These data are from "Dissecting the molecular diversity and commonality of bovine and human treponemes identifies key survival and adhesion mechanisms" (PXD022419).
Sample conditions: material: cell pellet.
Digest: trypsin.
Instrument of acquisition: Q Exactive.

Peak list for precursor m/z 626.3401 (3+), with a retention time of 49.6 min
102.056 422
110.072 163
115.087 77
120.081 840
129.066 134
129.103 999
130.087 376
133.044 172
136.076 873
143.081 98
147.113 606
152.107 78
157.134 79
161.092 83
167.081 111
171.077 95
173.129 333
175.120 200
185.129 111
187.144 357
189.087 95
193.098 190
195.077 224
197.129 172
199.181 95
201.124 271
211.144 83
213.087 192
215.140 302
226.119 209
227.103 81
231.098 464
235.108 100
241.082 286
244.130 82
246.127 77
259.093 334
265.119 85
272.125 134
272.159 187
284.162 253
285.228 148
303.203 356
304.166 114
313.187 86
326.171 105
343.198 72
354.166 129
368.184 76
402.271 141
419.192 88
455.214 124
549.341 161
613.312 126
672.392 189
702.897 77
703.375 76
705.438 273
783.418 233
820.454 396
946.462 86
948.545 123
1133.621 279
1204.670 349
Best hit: EELTSLAANKDGVFVGVK
Est. probability: 99%
Other possibilities: n/a
Molecular formula: C83H137N21O28
Calculated monoisotopic mass: 1875.9942 Da
Matched intensity: 67%
Cleavages seen: 10 of 17
From protein: Uncharacterized protein (HMPREF9195_01318, A0AA87NPZ7)
Protein positions: 961-978
Measured neutral mass: 1875.998 Da
Residues whose order the peaks leave open: L3-T4, S5-L6, A7-N9, G12-V13, G16-V17
Identified fragments:
147.113: y1
303.203: y3
152.107: y3^2+
402.271: y4
549.341: y5
705.438: y7
820.454: y8
948.545: y9
1204.670: y12
702.897: y14^2+
259.093: b2
129.103: y1-H2O
130.087: y1-NH3
241.082: b2-H2O
354.166: b3-H2O
455.214: b4-H2O
102.056: a1
231.098: a2
115.087: int(AA-CO)
143.081: int(AA)
157.134: int(LA-CO)
161.092: int(TS-CO)
171.077: int(TS-H2O)
173.129: int(SL-CO)
185.129: int(LA)
187.144: int(LT-CO)
189.087: int(TS)
197.129: int(LT-H2O)
201.124: int(SL)
215.140: int(LT)
244.130: int(KD)
272.125: int(DGV)
272.159: int(SLA)
304.166: int(GVF)
343.198: int(SLAA)
419.192: int(DGVF)
120.081: F immonium